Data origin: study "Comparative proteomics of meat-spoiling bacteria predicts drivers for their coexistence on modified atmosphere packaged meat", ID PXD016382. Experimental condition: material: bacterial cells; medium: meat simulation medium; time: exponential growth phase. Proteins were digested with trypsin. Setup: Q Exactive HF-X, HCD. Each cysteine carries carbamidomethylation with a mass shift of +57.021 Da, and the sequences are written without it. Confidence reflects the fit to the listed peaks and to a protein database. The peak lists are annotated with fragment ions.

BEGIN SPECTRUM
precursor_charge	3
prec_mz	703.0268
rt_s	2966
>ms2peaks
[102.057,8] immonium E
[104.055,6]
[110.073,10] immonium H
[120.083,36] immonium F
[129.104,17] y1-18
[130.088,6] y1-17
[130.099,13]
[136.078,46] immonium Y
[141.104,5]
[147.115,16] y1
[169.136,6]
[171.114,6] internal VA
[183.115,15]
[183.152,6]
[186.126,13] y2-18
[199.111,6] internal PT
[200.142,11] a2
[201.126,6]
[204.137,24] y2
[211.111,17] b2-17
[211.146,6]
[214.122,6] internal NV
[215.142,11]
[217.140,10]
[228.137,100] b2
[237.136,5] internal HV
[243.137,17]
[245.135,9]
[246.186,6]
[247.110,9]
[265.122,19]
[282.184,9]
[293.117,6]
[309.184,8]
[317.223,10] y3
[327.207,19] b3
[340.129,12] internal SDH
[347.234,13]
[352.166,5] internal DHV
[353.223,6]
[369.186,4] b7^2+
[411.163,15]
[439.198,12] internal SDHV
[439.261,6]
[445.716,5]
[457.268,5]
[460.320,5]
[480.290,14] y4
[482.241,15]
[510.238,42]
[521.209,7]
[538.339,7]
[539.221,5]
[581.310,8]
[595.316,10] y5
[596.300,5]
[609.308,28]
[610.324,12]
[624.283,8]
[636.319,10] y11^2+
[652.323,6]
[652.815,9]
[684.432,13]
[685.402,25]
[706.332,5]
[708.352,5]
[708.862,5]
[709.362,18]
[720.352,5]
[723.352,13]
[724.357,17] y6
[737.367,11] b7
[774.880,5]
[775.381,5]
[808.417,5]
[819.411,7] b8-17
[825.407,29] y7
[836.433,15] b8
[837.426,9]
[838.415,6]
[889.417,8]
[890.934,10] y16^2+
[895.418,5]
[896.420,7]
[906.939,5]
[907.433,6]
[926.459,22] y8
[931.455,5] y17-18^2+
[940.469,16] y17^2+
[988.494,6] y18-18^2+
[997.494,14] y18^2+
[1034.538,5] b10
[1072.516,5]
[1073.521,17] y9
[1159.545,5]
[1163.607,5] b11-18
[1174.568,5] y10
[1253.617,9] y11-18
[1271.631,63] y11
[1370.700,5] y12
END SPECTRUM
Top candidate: INVASDHVPTFTTEDYLGK (confidence 99%)
PTMs: none
Bond coverage: 15 of 18
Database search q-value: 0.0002
Protein: Phage tail family protein (RAK27_06030, A0AAW9K114)
Organism: Carnobacterium maltaromaticum
Residues whose order the peaks leave open: A4-H7